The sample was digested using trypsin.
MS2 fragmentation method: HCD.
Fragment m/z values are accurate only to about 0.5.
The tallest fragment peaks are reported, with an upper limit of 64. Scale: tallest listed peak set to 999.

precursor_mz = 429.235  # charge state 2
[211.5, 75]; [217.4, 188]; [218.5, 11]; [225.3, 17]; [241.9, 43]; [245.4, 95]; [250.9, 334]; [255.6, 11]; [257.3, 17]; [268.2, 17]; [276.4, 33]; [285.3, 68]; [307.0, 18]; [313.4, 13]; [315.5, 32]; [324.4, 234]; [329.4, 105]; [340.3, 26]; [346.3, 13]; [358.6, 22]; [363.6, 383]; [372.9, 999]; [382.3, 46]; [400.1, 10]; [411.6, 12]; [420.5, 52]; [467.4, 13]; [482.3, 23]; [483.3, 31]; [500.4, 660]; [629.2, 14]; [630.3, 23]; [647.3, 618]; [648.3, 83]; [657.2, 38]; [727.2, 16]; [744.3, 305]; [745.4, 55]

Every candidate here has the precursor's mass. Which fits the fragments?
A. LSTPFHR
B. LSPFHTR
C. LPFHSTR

Choice C (LPFHSTR).

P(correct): 99%
Peak assignments:
  276.4 y2
  363.6 y3
  500.4 y4
  250.9 y4++
  647.3 y5
  324.4 y5++
  744.3 y6
  372.9 y6++
  211.5 b2
  358.6 b3
  482.3 y4-H2O
  483.3 y4-NH3
  340.3 b3-H2O
  420.5 precursor-H2O++
  648.3 y5 M+1
  745.4 y6 M+1